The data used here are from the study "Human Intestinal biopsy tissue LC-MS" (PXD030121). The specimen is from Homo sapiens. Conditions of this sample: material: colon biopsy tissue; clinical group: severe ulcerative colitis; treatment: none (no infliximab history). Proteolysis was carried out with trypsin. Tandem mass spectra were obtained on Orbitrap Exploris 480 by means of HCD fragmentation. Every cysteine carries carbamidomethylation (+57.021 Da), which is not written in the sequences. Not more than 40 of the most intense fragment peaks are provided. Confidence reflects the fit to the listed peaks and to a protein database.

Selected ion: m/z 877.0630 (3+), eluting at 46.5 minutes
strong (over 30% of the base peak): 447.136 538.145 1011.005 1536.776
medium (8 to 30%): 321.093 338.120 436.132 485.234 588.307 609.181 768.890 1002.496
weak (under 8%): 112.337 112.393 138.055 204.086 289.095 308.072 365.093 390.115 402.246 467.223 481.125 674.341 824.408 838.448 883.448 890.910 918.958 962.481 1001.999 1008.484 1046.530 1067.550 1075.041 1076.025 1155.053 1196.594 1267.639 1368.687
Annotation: 289.095 is internal-CGA, 321.093 is b2, 402.246 is y3, 481.125 is b3, 485.234 is internal-PSATQ, 538.145 is b4, 588.307 is y5, 609.181 is b5, 768.890 is y14(2+), 824.408 is y15-NH3(2+), 838.448 is y7, 883.448 is y16(2+), 918.958 is y17(2+), 962.481 is y18(2+), 1001.999 is y19-H2O(2+), 1002.496 is y19-NH3(2+), 1011.005 is y19(2+), 1046.530 is y20(2+), 1067.550 is y9, 1075.041 is y21(2+), 1155.053 is y22(2+), 1196.594 is y10, 1267.639 is y11, 1368.687 is y12, 1536.776 is y14
Best candidate: (+42.01)-M(+15.99)MCGAPSATQPATAETQHIADQVR (50%) or (+42.01)-MM(+15.99)CGAPSATQPATAETQHIADQVR (50%)
Too few site-determining ions to place the modification firmly.
Source protein: Cystatin-B (CSTB, P04080)
Species: Homo sapiens
Precursor neutral mass: 2628.167 Da